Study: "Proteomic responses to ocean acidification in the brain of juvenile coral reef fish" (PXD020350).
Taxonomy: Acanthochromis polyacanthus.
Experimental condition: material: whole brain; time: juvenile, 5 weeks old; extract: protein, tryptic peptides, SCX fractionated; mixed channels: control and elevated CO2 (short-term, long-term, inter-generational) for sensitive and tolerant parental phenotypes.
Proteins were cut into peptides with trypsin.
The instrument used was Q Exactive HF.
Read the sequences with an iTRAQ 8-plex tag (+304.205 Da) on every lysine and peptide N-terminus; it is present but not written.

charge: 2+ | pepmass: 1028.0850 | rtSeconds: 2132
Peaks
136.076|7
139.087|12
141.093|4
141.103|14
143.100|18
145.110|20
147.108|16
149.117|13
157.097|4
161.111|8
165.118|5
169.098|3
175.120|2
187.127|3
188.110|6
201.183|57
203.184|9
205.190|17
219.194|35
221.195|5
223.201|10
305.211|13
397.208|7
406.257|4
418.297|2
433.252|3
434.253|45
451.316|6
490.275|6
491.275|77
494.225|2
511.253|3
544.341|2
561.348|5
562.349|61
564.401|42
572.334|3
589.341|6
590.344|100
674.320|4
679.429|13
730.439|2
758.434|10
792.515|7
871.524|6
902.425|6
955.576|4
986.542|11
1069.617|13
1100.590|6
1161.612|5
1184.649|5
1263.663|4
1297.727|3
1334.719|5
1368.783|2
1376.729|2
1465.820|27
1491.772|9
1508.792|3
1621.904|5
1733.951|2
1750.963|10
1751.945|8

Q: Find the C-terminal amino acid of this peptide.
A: Leucine or isoleucine, L/I.

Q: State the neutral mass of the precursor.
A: The calculation (m/z − 1.00728) × 2 returns 2054.155 Da.

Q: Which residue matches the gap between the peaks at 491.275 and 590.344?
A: Between the peaks lies a gap of 99.069, matching valine (V), for which the residue mass is 99.068.

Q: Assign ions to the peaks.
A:
immonium Y	136.076
internal PA-CO	141.103
internal GV	157.097
internal PA	169.098
tag ion	305.211
internal PALD	397.208
a1	406.257
b1	434.253
b2	491.275
internal PALDN	511.253
a3	562.349
y2	564.401
b3-H2O	572.334
b3	590.344
y3	679.429
a5	730.439
b5	758.434
y4	792.515
b6	871.524
y5	955.576
b7	986.542
y6	1069.617
b8	1100.590
y7	1184.649
b9	1263.663
y8	1297.727
y9	1368.783
b10	1376.729
y10	1465.820
b11	1491.772
y12	1621.904

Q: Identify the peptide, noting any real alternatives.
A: EGVPALDNYLDKL (firm, 99%)

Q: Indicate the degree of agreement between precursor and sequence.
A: Expected m/z 1028.0827; deviation +2.2 ppm.

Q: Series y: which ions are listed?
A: y2, y3, y4, y5, y6, y7, y8, y9, y10 and y12.

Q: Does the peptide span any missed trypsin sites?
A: 1 left uncut: after K12.